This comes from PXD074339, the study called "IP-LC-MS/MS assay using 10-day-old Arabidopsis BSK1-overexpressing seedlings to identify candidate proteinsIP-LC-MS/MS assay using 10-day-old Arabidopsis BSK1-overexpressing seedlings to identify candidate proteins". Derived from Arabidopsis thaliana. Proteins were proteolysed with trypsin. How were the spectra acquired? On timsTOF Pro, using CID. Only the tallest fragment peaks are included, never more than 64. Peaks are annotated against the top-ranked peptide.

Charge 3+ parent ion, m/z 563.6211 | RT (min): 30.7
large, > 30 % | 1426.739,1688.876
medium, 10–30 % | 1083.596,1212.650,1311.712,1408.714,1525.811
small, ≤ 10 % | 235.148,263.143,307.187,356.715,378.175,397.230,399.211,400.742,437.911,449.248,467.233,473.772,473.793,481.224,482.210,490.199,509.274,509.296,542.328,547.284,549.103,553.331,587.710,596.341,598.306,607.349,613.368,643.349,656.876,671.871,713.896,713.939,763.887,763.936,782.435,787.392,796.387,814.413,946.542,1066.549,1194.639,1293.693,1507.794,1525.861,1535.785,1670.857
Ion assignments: 613.368 y5+ | 307.187 y5++ | 946.542 y8+ | 473.772 y8++ | 1083.596 y9+ | 1212.650 y10+ | 1311.712 y11+ | 437.911 y11+++ | 1426.739 y12+ | 1525.811 y13+ | 509.274 y13+++ | 263.143 b2+ | 378.175 b3+ | 596.341 y5-NH3+ | 782.435 y7-NH3+ | 1194.639 y10-H2O+ | 598.306 y10-NH3++ | 1293.693 y11-H2O+ | 1507.794 y13-H2O+ | 235.148 a2+ | 1688.876 parent+
Peptide matches:
#1 YVDVEHFSVPQGRR, probability 0.90
Modified residues: none; Error: -0.9 ppm; Intensity explained: 79%; Measured neutral mass: 1687.841 Da; Order taken from the database: F7-V9, P10-R14